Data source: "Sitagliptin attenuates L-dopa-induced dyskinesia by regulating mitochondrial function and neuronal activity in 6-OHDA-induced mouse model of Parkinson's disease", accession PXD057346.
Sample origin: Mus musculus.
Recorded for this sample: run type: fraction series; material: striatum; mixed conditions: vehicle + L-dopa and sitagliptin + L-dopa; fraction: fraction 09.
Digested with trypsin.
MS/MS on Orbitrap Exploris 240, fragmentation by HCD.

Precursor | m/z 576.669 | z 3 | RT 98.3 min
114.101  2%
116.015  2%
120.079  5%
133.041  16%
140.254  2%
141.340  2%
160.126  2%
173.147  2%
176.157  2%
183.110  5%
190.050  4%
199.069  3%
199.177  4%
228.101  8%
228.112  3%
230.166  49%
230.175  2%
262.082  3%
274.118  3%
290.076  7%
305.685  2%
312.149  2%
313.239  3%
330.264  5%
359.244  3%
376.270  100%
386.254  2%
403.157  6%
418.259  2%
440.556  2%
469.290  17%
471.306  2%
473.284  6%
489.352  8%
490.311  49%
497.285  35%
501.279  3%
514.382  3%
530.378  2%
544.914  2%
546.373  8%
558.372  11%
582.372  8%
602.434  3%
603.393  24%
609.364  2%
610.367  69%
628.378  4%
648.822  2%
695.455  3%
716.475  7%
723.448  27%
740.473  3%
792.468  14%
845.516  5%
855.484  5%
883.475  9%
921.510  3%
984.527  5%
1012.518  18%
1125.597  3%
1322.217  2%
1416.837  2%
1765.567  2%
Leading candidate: [+229.1629]-D[-18.0106]GIILC[+57.0215]ELINK[+229.1629], strong
Elemental formula: C72[13C]8H136N16[15N]2O21S
Theoretical neutral mass: 1727.0057 Da
Intensity explained: 77%
Backbone bonds with an ion: 8 of 10
Protein match: Calponin-3 (Cnn3, Q9DAW9)
Position in protein: 54-64
Measured neutral mass: 1726.985 Da
Interpreted peaks: 133.041 (Imm-C(cam)); 230.166 (tag ion); 262.082 (internal C[+57.0215]E-CO); 274.118 (internal LC[+57.0215]); 290.076 (internal C[+57.0215]E); 359.244 (y1-NH3); 376.270 (y1); 403.157 (internal LC[+57.0215]E); 469.290 (a3); 473.284 (y2-NH3); 490.311 (y2); 497.285 (b3); 582.372 (a4); 603.393 (y3); 610.367 (b4); 695.455 (a5); 716.475 (y4); 723.448 (b5); 845.516 (y5); 855.484 (a6); 883.475 (b6); 984.527 (a7); 1012.518 (b7); 1125.597 (b8)